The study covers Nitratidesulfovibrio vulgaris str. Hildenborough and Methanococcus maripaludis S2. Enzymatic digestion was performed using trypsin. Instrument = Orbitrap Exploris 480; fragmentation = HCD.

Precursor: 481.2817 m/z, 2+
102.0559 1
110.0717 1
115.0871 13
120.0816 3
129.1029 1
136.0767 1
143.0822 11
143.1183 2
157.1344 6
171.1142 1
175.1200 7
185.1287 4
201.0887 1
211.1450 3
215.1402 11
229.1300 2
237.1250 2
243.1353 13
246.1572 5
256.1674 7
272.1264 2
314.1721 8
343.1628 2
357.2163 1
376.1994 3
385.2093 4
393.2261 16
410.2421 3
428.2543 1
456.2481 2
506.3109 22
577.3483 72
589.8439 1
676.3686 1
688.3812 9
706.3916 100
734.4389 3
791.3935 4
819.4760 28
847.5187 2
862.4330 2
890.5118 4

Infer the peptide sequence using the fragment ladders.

The neutral mass of the precursor (m/z 481.2817, 2+) is 960.549 Da.

y series | from C-terminus | start H2O + H+ (19.018):
y1 175.1200: +156.1022 = R
y2 246.1572: +71.0372 = A
y3 393.2261: +147.0689 = F
y4 506.3109: +113.0848 = L/I
y5 577.3483: +71.0374 = A
y6 706.3916: +129.0433 = E
y7 819.4760: +113.0844 = L/I
y8 890.5118: +71.0358 = A
Last y -> MH+ (whole peptide): 71.04 = A

From the N-terminus, the b series, with one proton (1.007) as its origin:
b2 143.0822: +142.0749 = tentatively A + A
b3 256.1674: +113.0852 = L/I
b4 385.2093: +129.0419 = E
b5 456.2481: +71.0388 = A

The matched peptide reads AAIEALFAR and has a calculated mass of 960.539 Da. Telling L from I takes more than these masses.

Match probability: 0.99
Peak annotations: y6 = 706.3916, y5 = 577.3483, y7 = 819.4760, y4 = 506.3109, y3 = 393.2261, int. IE = 243.1353, a2 = 115.0871, b2 = 143.0822, int. IE-CO = 215.1402, y6-H2O = 688.3812, int. AIE = 314.1721, y1 = 175.1200, b3 = 256.1674, int. AI-CO = 157.1344, y2 = 246.1572, y8 = 890.5118, int. AI = 185.1287, b4 = 385.2093, y3-NH3 = 376.1994, Imm-F = 120.0816, y7++ = 410.2421, y2-NH3 = 229.1300, b5 = 456.2481, int. EA = 201.0887, a5 = 428.2543, a4 = 357.2163, Imm-E = 102.0559